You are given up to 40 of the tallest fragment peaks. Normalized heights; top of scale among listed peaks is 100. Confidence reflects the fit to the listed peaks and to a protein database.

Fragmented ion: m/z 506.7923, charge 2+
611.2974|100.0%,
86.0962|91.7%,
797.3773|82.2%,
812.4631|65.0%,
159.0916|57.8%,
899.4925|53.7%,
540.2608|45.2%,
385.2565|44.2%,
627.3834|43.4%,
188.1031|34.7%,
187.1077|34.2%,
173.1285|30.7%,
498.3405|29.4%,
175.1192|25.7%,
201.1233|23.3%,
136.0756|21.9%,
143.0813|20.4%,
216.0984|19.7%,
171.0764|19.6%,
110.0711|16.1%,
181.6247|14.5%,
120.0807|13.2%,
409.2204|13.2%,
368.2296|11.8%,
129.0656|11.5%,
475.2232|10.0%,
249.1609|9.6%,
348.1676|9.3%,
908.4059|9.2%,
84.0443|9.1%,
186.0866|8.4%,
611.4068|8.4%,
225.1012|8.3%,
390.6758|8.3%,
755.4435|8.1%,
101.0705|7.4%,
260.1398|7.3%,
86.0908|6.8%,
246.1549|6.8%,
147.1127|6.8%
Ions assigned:
* 175.1192 = y1 +R
* 385.2565 = y3 +PI
* 498.3405 = y4 +L
* 627.3834 = y5 +E
* 755.4435 = y6 +Q
* 812.4631 = y7 +G
* 899.4925 = y8 +S
* 201.1233 = b2 +LS
* 368.2296 = y3-17
* 173.1285 = a2
* 186.0866 = internal GQ
* 84.0443 = E-18 immonium
* 86.0962 = L/I immonium
* 101.0705 = Q immonium
Candidates, best first:
* LSGQELPIR, 99%
Mods: none; Molecular formula: C44H77N13O14; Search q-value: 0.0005

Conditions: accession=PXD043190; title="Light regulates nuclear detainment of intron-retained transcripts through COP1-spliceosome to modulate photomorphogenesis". The biological material was derived from Arabidopsis thaliana. Experimental condition: genotype: DCS3 overexpression (HA tag); treatment: immunoprecipitation bait DCS3 (HA tag). The proteins had been digested by trypsin. The instrument in this experiment was Orbitrap Fusion; ions were fragmented by HCD.